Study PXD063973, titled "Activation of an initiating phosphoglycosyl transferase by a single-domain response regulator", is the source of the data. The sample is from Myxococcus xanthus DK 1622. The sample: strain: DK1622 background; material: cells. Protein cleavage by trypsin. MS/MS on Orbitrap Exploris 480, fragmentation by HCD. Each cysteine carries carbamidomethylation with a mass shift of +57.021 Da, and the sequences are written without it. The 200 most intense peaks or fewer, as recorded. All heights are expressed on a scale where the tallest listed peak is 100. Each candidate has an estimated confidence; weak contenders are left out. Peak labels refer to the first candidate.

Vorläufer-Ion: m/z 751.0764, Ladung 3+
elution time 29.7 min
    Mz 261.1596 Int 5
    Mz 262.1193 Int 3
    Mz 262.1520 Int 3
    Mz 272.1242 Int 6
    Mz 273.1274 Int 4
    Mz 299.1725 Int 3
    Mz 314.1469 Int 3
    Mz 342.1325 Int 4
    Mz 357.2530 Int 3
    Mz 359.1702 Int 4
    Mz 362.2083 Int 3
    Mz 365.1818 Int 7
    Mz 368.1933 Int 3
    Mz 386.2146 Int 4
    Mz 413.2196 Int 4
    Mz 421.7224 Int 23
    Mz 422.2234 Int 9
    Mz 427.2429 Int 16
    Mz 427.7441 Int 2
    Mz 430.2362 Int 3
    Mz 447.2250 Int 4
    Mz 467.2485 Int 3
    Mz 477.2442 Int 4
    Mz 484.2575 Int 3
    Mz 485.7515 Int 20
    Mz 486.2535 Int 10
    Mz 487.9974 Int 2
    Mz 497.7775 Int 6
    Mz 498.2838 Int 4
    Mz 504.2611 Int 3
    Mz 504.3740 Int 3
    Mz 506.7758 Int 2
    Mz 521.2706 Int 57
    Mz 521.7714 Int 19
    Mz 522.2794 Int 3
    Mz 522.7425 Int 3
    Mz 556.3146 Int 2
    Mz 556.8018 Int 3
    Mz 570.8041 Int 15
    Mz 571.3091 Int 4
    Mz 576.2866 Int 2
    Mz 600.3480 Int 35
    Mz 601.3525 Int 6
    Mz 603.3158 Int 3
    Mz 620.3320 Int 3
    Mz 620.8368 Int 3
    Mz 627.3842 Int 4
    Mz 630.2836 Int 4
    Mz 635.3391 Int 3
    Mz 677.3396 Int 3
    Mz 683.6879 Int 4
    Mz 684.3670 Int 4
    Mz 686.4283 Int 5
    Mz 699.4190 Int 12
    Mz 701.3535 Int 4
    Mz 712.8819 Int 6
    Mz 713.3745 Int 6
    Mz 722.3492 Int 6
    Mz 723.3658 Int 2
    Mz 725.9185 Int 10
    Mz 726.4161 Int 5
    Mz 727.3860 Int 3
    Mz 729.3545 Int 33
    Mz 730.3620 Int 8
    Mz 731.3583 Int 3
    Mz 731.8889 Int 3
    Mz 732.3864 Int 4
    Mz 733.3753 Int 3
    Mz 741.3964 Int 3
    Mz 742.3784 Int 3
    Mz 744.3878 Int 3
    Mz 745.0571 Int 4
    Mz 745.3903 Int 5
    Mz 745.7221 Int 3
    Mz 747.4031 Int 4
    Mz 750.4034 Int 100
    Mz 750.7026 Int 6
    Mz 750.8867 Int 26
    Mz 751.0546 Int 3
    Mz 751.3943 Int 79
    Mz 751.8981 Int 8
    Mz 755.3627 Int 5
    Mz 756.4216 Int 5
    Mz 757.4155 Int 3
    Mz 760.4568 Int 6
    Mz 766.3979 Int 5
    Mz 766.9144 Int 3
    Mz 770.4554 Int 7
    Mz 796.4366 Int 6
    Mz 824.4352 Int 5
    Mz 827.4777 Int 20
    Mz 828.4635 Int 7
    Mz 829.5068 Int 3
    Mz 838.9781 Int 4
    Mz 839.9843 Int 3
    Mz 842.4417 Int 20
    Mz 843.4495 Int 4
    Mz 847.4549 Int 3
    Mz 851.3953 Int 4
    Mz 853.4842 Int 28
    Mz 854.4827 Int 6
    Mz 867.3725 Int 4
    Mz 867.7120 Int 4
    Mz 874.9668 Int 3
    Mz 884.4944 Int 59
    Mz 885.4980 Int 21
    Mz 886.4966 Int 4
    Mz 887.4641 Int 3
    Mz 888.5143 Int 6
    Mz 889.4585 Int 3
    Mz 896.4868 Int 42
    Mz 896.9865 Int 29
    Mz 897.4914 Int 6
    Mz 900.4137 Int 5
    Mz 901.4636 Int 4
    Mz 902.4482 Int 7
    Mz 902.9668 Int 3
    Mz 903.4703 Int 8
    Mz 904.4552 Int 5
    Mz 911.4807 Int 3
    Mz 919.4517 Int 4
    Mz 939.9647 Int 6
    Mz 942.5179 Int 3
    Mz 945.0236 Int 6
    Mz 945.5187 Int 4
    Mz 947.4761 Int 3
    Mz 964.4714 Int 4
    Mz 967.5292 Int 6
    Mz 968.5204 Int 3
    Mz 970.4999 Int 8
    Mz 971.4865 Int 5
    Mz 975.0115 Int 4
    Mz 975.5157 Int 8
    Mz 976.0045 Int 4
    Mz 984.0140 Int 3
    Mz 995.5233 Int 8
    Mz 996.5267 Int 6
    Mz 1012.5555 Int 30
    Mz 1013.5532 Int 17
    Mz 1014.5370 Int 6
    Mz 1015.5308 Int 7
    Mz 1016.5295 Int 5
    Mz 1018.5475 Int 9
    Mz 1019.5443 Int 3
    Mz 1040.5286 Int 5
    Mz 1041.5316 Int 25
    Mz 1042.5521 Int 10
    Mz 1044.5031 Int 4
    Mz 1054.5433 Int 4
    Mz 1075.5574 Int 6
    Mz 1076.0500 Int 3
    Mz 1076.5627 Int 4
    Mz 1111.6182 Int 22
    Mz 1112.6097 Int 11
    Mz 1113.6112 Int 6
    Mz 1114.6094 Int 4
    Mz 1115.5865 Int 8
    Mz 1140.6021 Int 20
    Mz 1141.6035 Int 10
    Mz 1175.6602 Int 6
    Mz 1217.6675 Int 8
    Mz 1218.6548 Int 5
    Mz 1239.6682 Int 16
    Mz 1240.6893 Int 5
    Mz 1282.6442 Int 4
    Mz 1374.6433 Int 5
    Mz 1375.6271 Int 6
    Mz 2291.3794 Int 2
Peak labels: y2 +SR = 262.1520; y6 = 600.3480; y7 +V = 699.4190; y8 +A = 770.4554; y9 +G = 827.4777; y10 +G = 884.4944; y11 +Q = 1012.5555; y11++ = 506.7758; y12 +V = 1111.6182; y12++ = 556.3146; b6 = 630.2836; b7 +V = 729.3545; b7++ = 365.1818; b8 +I = 842.4417; b8++ = 421.7224; b9 +Q = 970.4999; b9++ = 485.7515; b10 +A = 1041.5316; b10++ = 521.2706; b11 +V = 1140.6021; b11++ = 570.8041; b12 +V = 1239.6682; b12++ = 620.3320; b13++ +Q = 684.3670; b14++ +G = 712.8819; b15++ +G = 741.3964; b18++ +AVP = 874.9668; y11-H2O++ = 497.7775; b8-H2O = 824.4352; b9-NH3++ = 477.2442; b15-H2O++ = 732.3864; a7 = 701.3535; a11 = 1112.6097; int. QAV = 299.1725; int. QGGA = 314.1469; b8++ isotope = 422.2234; b9++ isotope = 486.2535; y11-H2O++ isotope = 498.2838; b10++ isotope = 521.7714; b11++ isotope = 571.3091; y6 isotope = 601.3525; b12++ isotope = 620.8368; b7 isotope = 730.3620; b8 isotope = 843.4495; y10 isotope = 885.4980; y10 2nd isotope = 886.4966; y11 isotope = 1013.5532; a11 isotope = 1113.6112; a11 2nd isotope = 1114.6094; b11 isotope = 1141.6035
Proposed peptide: RADTDAVIQAVVQGGAVPAAVSR
Probability correct: 0.98
Other possibilities: none
Protein match: PBS lyase HEAT repeat-like domain protein (MXAN_5192, Q1D1X8); Taxon: Myxococcus xanthus; Residues whose order the peaks leave open: R1-A6, A19-V21, S22-R23
Likely co-fragmented peptide: FLGEKPIEIRPVAPEDPFNPEAQAPIK, 4+, precursor 751.40. Ions: b2 = 261.1596; y3 = 357.2530; b4 = 447.2250; y6 = 627.3842; y7 = 756.4216; y8 = 853.4842